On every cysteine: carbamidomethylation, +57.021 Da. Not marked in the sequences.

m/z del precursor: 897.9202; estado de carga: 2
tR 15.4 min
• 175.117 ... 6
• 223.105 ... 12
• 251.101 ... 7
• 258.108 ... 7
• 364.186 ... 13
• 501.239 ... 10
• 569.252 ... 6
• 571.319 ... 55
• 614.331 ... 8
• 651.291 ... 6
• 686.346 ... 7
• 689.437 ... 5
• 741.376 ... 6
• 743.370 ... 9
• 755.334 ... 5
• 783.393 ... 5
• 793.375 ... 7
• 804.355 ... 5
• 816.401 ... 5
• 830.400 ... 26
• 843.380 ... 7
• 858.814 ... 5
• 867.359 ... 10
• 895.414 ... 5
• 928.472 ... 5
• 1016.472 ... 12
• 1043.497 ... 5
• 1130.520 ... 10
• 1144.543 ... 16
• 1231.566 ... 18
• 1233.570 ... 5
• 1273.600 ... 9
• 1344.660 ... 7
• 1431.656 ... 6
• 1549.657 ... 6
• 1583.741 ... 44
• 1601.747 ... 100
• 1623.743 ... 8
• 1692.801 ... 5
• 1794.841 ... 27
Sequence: SYLASETDIEDPEAVR [0.99]
Theoretical neutral mass: 1793.8319 Da
Mass error: -3.4 ppm
Matched intensity: 34%
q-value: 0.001
Protein match: Thioredoxin domain-containing protein (VNG_2282C, Q9HN25)
Location: 195-210
Residues the ladder does not order: S1-Y2, A4-S5, I9-E10, P12-V15
Peak assignments: 175.12 [y1] | 223.11 [a2] | 251.10 [b2] | 364.19 [b3] | 571.32 [y5] | 651.29 [b6] | 686.35 [y6] | 928.47 [y8] | 1043.50 [y9] | 1144.54 [y10] | 1273.60 [y11] | 1431.66 [y13] | 1794.84 [p]

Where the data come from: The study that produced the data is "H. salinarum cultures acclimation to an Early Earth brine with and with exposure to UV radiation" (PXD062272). Biological source: Halobacterium salinarum NRC-1. Experimental condition: strain: NRC-1; material: cell envelope extract; extract: cell envelope proteins, tryptic digest. Proteins were subjected to digestion with trypsin. Instrument: maXis.